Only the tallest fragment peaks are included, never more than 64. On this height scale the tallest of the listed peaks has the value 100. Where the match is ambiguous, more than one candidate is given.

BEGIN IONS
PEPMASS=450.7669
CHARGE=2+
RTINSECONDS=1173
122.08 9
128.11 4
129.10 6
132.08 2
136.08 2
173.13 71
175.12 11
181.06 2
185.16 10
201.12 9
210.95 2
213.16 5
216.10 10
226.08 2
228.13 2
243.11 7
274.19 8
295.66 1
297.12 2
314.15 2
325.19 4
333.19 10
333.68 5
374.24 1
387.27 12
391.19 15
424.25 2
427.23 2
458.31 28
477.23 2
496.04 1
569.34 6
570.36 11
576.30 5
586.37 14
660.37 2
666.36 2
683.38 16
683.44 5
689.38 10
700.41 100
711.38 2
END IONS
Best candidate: SINQALVR (0.99)
Mods: none | Chemical formula: C38H69N13O12 | Monoisotopic mass: 899.5189 Da | Share of listed intensity explained: 71% | Cleavages seen: 6 of 7 | Protein match: S1 motif domain-containing protein (SS50377_10450, V6LXF8) | Protein's organism: Spironucleus salmonicida | Observed mass: 899.519 Da
Peak annotations:
m/z 700.41: y6
m/z 173.13: a2
m/z 458.31: y4
m/z 683.38: y6-NH3
m/z 586.37: y5
m/z 387.27: y3
m/z 175.12: y1
m/z 185.16: int LV-CO
m/z 201.12: b2
m/z 274.19: y2
m/z 243.11: int NQ
m/z 569.34: y5-NH3
m/z 213.16: int LV
m/z 314.15: int NQA
m/z 427.23: int INQA
m/z 228.13: int IN

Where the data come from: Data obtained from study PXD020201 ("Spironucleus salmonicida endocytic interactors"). Material from Spironucleus salmonicida was analysed. Native anti-HA co-immunoprecipitation from wild-type and HA-CHC transgenic S. salmonicida trophozoites without cross-linking; SDS-PAGE, Instant blue staining, in-gel trypsin digestion; label-free LC-MS/MS on Orbitrap Fusion Lumos; Scaffold spectral-count filtering. The proteins were cleaved with trypsin. Analysis was carried out on Orbitrap Fusion Lumos.